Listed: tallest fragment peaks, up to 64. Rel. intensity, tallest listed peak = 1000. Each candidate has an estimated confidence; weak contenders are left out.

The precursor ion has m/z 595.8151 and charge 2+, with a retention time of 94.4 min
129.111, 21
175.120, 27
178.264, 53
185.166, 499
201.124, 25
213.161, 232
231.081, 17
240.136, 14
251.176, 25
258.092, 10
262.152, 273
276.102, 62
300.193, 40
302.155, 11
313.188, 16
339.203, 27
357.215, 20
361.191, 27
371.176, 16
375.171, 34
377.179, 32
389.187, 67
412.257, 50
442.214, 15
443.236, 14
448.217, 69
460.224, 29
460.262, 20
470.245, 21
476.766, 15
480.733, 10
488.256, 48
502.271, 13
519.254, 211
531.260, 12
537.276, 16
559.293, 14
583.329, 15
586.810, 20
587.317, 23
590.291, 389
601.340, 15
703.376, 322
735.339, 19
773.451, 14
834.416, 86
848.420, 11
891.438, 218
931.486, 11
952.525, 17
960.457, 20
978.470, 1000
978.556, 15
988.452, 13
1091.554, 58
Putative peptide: VLSGMLAAADSR [0.99]
Monoisotopic mass: 1189.6125 Da; Bond coverage: 11 of 11; Protein: Galactosyltransferase protein (pssJ, Q2K5A4); Observed mass: 1189.616 Da; Residues the ladder does not order: none
Annotated peaks:
175.12: y(1)
185.17: a(2)
201.12: internal LS
213.16: b(2)
258.09: internal SGM-H2O
262.15: y(2)
276.10: internal SGM
300.19: b(3)
302.16: internal GML
339.20: b(4)-H2O
357.22: b(4)
377.18: y(3)
389.19: internal LSGM
448.22: y(4)
460.26: a(5)
470.25: b(5)-H2O
480.73: y(10)-H2O^2
488.26: b(5)
519.25: y(5)
537.28: y(11)-H2O^2
583.33: b(6)-H2O
586.81: parent-H2O^2
590.29: y(6)
601.34: b(6)
703.38: y(7)
834.42: y(8)
891.44: y(9)
960.46: y(10)-H2O
978.47: y(10)
1091.55: y(11)

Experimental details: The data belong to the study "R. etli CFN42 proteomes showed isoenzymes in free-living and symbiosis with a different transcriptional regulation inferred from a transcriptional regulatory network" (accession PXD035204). The sample was obtained from Rhizobium etli CFN 42. Recorded for this sample: strain: CFN42; material: bacteroids from root nodules; setting: symbiosis with Phaseolus vulgaris; time: 18 days post-inoculation. The protease here was trypsin. Spectra from LTQ, fragmentation method HCD.